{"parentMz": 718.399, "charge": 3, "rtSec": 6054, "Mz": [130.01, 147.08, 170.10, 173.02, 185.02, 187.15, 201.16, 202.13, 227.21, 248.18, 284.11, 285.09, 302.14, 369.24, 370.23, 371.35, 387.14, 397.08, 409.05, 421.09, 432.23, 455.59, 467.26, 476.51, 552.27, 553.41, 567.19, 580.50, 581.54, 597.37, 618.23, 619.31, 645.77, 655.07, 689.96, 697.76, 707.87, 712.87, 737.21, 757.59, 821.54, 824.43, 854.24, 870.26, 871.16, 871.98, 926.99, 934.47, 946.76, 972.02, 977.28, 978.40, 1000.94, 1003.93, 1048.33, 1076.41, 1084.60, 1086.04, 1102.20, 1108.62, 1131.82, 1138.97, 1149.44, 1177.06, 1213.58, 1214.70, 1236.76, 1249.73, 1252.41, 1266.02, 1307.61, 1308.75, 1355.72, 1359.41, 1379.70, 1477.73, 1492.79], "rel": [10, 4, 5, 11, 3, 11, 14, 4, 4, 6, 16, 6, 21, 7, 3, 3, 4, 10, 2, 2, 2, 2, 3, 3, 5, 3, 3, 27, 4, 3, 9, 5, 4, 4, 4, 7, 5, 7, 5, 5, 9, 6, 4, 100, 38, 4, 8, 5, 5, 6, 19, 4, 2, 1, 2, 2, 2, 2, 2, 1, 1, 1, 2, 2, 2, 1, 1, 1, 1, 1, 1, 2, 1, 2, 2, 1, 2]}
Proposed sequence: AETLPEVEAELAQRIAALTK - 0.99
Calculated monoisotopic mass: 2152.1739 Da; Explained intensity: 53%; Species: Mus musculus; Neutral mass: 2152.175 Da; Order not fixed by the main ion series: A1-E2, E6-E10, L11-A16, A17-L18
Marked peaks: 147.08 [y1], 248.18 [y2], 432.23 [y4], 1084.60 [y10], 821.54 [y15++], 870.26 [y16++], 580.50 [y16+++], 926.99 [y17++], 977.28 [y18++], 201.16 [b2], 302.14 [b3], 130.01 [y1-NH3], 284.11 [b3-H2O], 397.08 [b4-H2O], 173.02 [a2], 618.23 [y17+++ or b12-H2O++]

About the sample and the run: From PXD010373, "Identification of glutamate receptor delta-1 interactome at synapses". Origin (species): Mus musculus. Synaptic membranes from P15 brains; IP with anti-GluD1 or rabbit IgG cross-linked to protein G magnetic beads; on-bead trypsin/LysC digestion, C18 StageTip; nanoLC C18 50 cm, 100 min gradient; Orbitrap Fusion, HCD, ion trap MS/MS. Digestion: trypsin. MS2 spectra: HCD, acquired on Orbitrap Fusion Lumos. MS2 resolution: low (0.5 m/z tolerance).